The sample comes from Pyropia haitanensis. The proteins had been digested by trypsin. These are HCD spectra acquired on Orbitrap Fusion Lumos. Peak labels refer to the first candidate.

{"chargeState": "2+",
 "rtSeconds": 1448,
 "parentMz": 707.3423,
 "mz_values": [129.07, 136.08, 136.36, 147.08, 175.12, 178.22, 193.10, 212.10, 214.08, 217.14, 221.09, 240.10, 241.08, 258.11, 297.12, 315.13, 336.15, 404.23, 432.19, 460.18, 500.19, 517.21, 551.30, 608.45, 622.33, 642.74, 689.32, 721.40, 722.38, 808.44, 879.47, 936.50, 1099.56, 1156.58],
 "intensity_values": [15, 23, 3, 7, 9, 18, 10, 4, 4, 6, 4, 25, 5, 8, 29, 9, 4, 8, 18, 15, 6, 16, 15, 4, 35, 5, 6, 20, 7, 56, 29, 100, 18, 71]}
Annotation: [(175.12, "y1"), (404.23, "y3"), (551.30, "y4"), (622.33, "y5"), (721.40, "y6"), (808.44, "y7"), (879.47, "y8"), (936.50, "y9"), (1099.56, "y10"), (1156.58, "y11"), (315.13, "b3"), (240.10, "b2-H2O"), (241.08, "b2-NH3"), (297.12, "b3-H2O"), (460.18, "b4-H2O"), (129.07, "int(GA)"), (221.09, "int(GY)"), (136.08, "imm Y")]
Proposed sequence: EQGYGASVAFQTR
Confidence in the match: almost certain
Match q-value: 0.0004 | Precursor neutral mass: 1412.670 Da